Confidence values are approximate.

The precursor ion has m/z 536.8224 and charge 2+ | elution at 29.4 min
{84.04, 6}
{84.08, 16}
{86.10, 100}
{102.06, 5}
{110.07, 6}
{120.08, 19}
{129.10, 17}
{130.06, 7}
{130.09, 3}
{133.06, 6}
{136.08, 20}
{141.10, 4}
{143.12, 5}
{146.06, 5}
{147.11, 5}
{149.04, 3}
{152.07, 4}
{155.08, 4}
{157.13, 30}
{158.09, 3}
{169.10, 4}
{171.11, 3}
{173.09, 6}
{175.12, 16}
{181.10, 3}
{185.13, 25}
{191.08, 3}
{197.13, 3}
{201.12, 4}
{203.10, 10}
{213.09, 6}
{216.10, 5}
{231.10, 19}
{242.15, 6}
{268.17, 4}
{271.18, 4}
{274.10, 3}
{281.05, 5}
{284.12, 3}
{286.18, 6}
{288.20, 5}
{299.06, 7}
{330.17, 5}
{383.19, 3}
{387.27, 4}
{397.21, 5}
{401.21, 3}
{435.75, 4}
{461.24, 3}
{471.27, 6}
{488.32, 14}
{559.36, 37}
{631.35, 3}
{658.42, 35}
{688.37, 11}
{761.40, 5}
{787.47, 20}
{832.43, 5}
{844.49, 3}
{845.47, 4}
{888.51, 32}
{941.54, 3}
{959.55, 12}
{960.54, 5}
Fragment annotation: {"y1": 175.12, "y2": 288.20, "y3": 387.27, "y4": 488.32, "y5": 559.36, "y6": 658.42, "y7": 787.47, "y8": 888.51, "y9": 959.55, "b2": 185.13, "b3": 286.18, "y1-NH3": 158.09, "y2-NH3": 271.18, "y8-H2O++": 435.75, "y9-H2O": 941.54, "y9-H2O++": 471.27, "b3-H2O": 268.17, "b4-H2O": 397.21, "a2": 157.13, "int VA-CO": 143.12, "int AT-H2O": 155.08, "int VA": 171.11, "int AT": 173.09, "int TV": 201.12, "int TE-CO": 203.10, "int TE-H2O": 213.09, "int TE": 231.10, "int TEV": 330.17, "immonium E-H2O": 84.04, "immonium L/I": 86.10, "immonium E": 102.06}
Best candidate: LATEVATVLR (0.99)
Modified residues: none; Elemental formula: C47H85N13O15; Mass error: +1.3 ppm; Share of listed intensity explained: 68%; Protein: Large ribosomal subunit protein uL13 (rplM, E6MHJ1); Organism: Pseudoramibacter alactolyticus; Order taken from the database: none

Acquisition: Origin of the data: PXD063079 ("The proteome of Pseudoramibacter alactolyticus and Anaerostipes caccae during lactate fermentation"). Organisms in this study: Anaerostipes caccae and Pseudoramibacter alactolyticus. Recorded for this sample: material: cells; time: mid-exponential phase. Digestion was done with trypsin. Precursors were fragmented using HCD; instrument: Q Exactive.